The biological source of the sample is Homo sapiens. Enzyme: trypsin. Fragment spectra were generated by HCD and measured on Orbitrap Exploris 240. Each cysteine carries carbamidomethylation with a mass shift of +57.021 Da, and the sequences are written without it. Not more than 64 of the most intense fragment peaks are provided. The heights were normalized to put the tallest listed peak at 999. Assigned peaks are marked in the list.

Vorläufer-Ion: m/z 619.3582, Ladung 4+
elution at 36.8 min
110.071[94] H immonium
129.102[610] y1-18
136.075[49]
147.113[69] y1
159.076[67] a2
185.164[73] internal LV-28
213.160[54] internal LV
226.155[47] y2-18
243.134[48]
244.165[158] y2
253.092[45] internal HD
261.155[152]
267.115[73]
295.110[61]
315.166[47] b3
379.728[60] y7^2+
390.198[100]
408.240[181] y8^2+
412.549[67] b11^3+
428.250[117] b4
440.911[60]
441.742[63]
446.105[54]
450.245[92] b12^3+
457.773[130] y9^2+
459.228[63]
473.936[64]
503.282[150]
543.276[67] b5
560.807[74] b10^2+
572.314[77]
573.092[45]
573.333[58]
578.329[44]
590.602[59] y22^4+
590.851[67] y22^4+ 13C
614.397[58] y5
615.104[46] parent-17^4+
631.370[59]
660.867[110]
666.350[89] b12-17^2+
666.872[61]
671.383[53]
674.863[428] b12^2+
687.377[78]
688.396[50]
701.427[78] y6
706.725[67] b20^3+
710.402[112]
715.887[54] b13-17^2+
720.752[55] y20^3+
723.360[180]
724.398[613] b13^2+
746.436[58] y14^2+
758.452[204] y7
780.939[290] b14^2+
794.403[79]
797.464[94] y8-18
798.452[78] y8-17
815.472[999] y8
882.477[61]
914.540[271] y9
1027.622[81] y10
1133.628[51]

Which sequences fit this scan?
DAKLDKAQIHDLVLVGGSTRIPK (almost certain)